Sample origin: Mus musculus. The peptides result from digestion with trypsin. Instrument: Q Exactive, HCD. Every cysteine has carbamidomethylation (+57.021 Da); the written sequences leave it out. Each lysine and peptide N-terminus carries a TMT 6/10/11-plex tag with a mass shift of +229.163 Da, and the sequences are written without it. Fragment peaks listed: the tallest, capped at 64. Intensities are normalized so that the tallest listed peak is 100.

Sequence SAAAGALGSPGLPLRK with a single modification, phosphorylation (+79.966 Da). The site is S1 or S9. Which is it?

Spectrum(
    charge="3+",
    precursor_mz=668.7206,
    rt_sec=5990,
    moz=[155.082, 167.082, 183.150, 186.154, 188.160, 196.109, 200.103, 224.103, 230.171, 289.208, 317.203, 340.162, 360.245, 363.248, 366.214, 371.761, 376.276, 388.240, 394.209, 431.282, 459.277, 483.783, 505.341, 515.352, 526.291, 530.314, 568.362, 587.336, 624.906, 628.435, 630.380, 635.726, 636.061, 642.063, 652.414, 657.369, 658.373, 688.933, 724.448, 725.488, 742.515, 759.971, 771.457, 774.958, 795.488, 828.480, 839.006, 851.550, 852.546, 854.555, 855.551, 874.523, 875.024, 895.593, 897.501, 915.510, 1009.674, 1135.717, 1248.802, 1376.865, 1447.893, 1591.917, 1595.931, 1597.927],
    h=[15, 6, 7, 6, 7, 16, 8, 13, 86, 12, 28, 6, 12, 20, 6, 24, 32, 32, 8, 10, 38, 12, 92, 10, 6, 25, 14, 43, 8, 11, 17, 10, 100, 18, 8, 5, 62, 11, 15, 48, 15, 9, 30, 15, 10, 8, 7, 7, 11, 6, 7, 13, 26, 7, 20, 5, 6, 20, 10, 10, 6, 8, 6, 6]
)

The modification sits at S9, so the peptide is SAAAGALGS[Phospho]PGLPLRK. The signal assigned to b3 at 459.277, b5 at 587.336 and b6 at 658.373 is compatible with S9 and not with S1.

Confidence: almost certain
Explained peaks: 376.276 (y1), 742.515 (y4), 371.761 (y4 2+), 1009.674 (y7), 505.341 (y7 2+), 317.203 (b1), 388.240 (b2), 459.277 (b3), 530.314 (b4), 587.336 (b5), 658.373 (b6), 771.457 (b7), 828.480 (b8), 515.352 (y2-NH3), 628.435 (y3-NH3), 725.488 (y4-NH3), 363.248 (y4-NH3 2+), 895.593 (y6-NH3), 1135.717 (y9-H3PO4), 568.362 (y9-H3PO4 2+), 1248.802 (y10-H3PO4), 624.906 (y10-H3PO4 2+), 1376.865 (y12-H3PO4), 688.933 (y12-H3PO4 2+), 1447.893 (y13-H3PO4), 724.448 (y13-H3PO4 2+), 759.971 (y14-H3PO4 2+), 795.488 (y15-H3PO4 2+), 897.501 (b9-H3PO4), 289.208 (a1), 360.245 (a2), 431.282 (a3), 630.380 (a6), 636.061 (p-H3PO4 3+), 155.082 (int PG), 200.103 (int AAG), 230.171 (intact tag)